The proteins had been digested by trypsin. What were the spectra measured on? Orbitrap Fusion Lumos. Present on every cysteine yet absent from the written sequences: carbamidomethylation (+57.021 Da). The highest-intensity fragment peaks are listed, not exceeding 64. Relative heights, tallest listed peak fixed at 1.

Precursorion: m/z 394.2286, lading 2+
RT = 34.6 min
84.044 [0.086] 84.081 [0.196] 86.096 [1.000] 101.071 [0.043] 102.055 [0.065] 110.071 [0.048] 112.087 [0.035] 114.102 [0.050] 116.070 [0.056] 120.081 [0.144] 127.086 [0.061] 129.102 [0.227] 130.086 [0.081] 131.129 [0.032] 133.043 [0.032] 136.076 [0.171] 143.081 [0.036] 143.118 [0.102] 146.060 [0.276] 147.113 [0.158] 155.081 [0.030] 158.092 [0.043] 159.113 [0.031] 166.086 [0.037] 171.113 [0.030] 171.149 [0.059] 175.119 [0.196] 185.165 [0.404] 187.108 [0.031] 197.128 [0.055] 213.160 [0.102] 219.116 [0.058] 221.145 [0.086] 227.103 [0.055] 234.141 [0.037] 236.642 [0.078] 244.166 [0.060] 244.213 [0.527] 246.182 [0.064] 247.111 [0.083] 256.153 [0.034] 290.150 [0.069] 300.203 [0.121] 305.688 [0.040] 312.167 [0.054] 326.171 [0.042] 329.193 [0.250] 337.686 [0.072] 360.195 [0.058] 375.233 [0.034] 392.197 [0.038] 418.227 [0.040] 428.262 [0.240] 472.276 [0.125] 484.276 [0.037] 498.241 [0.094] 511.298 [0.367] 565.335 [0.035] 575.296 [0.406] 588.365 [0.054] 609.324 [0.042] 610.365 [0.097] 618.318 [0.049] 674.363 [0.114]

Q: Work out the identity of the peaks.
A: y1 = 175.12; y3 = 329.19; y4 = 428.26; y5 = 575.30; y6 = 674.36; y6^2+ = 337.69; b2 = 213.16; b3 = 360.20; y1-NH3 = 158.09; y3-NH3 = 312.17; y5-CH4SO = 511.30; y6-CH4SO = 610.37; y6-CH4SO^2+ = 305.69; a2 = 185.17; imm L/I = 86.10; imm R-NH3 = 112.09

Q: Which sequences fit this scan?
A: IVM[+15.9949]VPGR (confident)

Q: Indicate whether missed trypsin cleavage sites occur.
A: No, none.